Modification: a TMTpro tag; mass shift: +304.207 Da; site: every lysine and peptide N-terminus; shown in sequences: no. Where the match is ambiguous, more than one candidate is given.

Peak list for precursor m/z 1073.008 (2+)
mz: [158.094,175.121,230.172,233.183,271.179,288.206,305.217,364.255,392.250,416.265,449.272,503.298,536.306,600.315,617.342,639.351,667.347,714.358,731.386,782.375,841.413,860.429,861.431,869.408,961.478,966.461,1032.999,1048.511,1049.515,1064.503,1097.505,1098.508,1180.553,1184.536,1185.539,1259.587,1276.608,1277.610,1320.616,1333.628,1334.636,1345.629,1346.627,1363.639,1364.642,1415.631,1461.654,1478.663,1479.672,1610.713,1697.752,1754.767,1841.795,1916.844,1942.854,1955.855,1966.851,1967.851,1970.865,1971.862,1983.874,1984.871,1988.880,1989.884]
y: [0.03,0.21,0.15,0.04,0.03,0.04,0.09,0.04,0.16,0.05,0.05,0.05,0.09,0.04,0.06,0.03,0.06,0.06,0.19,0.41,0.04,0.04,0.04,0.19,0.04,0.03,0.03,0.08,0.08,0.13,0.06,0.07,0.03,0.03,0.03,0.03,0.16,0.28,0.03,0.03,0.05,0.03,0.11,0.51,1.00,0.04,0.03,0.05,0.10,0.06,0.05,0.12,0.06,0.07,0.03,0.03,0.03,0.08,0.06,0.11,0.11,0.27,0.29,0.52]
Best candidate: SGSMDSPMSTENNSQLR
Assignment confidence: near certain
PTMs: only the fixed ones | Calculated mass: 2143.9799 Da | Share of listed intensity explained: 46% | Cleavages seen: 16 of 16 | From protein: von Willebrand factor A domain-containing protein 5A (Vwa5a, Q99KC8) | Location: 289-305 | Taxon: Mus musculus | Measured neutral mass: 2144.001 Da
Matched peaks: 1363.639 y12+; 782.375 b5+; 175.121 y1+; 731.386 y6+; 869.408 b6+; 1276.608 y11+; 392.250 b1+; 1064.503 p-NH3++; 536.306 b3+; 305.217 intact tag; 1049.515 y9+ iso1; 1048.511 y9+; 1098.508 b8+ iso1; 667.347 b4+; 617.342 y5+; 714.358 y6-NH3+; 1097.505 b8+; 503.298 y4+; 1478.663 y13+; 449.272 b2+; 416.265 y3+; 364.255 a1+; 600.315 y5-NH3+; 288.206 y2+; 961.478 y8+; 841.413 a6+; 860.429 y7+; 1345.629 y12-H2O+; 271.179 y2-NH3+; 639.351 a4+; 1461.654 y13-NH3+; 1185.539 b9+ iso1; 1184.536 b9+; 158.094 y1-NH3+; 1259.587 y11-NH3+; 966.461 b7+

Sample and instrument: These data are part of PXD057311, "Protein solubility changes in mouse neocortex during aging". Sample source (organism): Mus musculus. Sample details: run type: fraction series; material: neocortex; fraction: basic pH fraction 42. Protease: trypsin. MS2 spectra: HCD, acquired on Orbitrap Exploris 480.